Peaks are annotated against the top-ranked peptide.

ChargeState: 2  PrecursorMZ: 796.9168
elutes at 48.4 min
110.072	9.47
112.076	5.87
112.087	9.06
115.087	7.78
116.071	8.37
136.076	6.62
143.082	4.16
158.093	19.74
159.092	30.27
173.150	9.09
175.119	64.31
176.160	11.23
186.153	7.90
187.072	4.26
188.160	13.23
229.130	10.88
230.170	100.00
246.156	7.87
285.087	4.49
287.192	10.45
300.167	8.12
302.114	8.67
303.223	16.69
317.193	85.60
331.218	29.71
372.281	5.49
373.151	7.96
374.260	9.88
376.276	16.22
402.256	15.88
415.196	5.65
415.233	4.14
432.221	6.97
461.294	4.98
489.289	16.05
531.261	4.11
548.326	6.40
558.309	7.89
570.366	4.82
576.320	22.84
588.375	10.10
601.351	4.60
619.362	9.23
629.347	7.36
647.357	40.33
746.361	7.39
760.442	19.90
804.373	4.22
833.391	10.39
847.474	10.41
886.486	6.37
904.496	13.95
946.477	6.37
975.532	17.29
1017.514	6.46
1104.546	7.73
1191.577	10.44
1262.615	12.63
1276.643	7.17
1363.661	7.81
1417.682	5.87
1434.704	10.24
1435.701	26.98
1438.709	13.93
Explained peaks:
  175.119 y1
  246.156 y2
  317.193 y3
  432.221 y4
  746.361 y7
  833.391 y8
  946.477 y9
  1017.514 y10
  1104.546 y11
  1191.577 y12
  1262.615 y13
  331.218 b1
  402.256 b2
  489.289 b3
  576.320 b4
  647.357 b5
  760.442 b6
  847.474 b7
  904.496 b8
  975.532 b9
  1276.643 b11
  158.093 y1-NH3
  229.130 y2-NH3
  300.167 y3-NH3
  415.196 y4-NH3
  558.309 b4-H2O
  629.347 b5-H2O
  886.486 b8-H2O
  303.223 a1
  374.260 a2
  461.294 a3
  548.326 a4
  619.362 a5
  115.087 AA-CO internal
  143.082 AA internal
  187.072 DA internal
  302.114 WD internal
  373.151 AWD internal
  112.087 R-NH3 immonium
  159.092 W immonium
  230.170 intact tag
Sequence: [+229.1629]-TASSALSGAWDAAR
Estimated probability: 0.99
PTMs: a TMT 6/10/11-plex tag on the N-terminus
Molecular formula: C65[13C]4H110N19[15N]O23
Explained intensity: 77%
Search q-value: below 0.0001
From protein: Myosin XVIIIb (Myo18b, E9PV66)
Observed mass: 1591.819 Da
Residues the ladder does not order: none

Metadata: The sample material stems from Mus musculus. Sample details: material: skeletal muscle. Proteolytic enzyme: trypsin. Data acquired on Q Exactive HF.